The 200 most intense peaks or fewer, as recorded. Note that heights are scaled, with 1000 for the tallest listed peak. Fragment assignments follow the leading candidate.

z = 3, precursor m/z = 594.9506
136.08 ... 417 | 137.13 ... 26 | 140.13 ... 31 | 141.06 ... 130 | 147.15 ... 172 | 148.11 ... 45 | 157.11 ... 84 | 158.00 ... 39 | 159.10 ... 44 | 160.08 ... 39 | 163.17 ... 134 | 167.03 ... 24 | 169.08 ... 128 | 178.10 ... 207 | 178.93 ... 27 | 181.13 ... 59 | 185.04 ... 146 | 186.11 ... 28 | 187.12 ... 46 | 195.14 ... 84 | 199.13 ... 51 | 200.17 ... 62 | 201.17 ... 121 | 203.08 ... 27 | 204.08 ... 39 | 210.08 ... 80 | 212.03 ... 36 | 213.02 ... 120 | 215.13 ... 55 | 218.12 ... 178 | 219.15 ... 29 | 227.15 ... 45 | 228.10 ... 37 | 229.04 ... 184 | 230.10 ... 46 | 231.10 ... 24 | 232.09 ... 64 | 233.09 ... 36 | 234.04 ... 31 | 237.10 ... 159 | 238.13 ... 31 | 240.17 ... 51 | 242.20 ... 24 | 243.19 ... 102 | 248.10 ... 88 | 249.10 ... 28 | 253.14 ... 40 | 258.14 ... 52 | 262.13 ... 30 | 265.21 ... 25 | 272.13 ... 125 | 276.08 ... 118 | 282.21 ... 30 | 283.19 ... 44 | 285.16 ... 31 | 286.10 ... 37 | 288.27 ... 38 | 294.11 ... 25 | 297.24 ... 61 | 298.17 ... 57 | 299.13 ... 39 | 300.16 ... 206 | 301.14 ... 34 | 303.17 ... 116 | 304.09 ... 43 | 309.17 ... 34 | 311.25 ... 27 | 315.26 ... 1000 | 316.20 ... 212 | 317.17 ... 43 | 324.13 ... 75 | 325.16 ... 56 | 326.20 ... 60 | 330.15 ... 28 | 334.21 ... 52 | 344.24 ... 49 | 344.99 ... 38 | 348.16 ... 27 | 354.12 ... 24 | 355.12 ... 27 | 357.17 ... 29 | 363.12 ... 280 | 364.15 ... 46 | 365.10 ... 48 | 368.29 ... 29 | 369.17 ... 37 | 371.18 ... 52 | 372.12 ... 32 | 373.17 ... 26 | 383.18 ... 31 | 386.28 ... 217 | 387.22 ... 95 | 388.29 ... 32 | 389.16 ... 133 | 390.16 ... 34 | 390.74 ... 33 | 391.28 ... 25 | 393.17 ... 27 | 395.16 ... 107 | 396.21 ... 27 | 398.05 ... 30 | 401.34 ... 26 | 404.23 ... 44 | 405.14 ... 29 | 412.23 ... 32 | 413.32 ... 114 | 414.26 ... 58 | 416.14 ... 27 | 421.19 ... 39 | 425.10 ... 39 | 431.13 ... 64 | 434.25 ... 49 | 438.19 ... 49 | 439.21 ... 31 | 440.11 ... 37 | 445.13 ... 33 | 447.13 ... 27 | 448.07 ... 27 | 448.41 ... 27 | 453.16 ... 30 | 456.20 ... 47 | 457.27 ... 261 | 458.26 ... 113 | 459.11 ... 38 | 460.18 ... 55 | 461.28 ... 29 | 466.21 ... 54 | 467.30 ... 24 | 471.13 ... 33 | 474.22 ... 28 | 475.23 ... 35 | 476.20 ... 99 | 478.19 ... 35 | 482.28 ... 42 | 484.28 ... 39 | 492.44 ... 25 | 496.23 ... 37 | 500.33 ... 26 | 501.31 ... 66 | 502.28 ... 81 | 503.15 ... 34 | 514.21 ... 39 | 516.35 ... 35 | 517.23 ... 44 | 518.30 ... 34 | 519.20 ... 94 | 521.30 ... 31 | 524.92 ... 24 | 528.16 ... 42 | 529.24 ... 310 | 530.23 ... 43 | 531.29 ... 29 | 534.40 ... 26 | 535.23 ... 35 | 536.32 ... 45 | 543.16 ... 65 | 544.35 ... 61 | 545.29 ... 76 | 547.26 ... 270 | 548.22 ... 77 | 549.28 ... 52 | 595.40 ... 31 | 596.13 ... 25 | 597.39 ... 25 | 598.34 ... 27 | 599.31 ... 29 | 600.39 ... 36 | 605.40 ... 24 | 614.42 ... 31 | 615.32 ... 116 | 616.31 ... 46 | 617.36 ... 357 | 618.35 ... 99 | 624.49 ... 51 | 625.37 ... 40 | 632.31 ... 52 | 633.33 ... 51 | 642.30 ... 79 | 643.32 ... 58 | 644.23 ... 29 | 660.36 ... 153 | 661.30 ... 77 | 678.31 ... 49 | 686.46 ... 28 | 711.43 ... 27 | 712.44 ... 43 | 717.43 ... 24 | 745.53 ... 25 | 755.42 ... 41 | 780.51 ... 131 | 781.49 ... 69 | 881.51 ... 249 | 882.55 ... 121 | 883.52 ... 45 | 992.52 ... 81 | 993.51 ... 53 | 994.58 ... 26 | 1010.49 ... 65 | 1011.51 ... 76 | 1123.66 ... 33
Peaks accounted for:
| m/z | ion |
|---|---|
| 147.15 | y1 +K |
| 218.12 | y2 +A |
| 315.26 | y3 +P |
| 386.28 | y4 +A |
| 457.27 | y5 +A |
| 617.36 | y6 +C[Carbamidomethyl] |
| 780.51 | y7 +Y |
| 881.51 | y8 +T |
| 1010.49 | y9 +E |
| 1123.66 | y10 +L |
| 248.10 | b2 +SC[Carbamidomethyl] |
| 363.12 | b3 +D |
| 476.20 | b4 +L |
| 547.26 | b5 +A |
| 660.36 | b6 +L |
| 502.28 | b9^2+ +LET |
| 201.17 | y2-17 |
| 992.52 | y9-18 |
| 529.24 | b5-18 |
| 136.08 | Y immonium |
| 364.15 | b3 iso1 |
| 530.23 | b5-18 iso1 |
| 548.22 | b5 iso1 |
| 618.35 | y6 iso1 |
| 661.30 | b6 iso1 |
| 781.49 | y7 iso1 |
| 882.55 | y8 iso1 |
Sequences that fit:
- SC[Carbamidomethyl]DLALLETYC[Carbamidomethyl]AAPAK (99%)
Molecular formula: C76H123N19O26S2
Intensity explained: 36%
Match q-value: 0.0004
Residues the ladder does not order: S1-C2

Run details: The proteins underwent trypsin digestion. Fragmentation was carried out by HCD. Fragment m/z values are accurate only to about 0.5.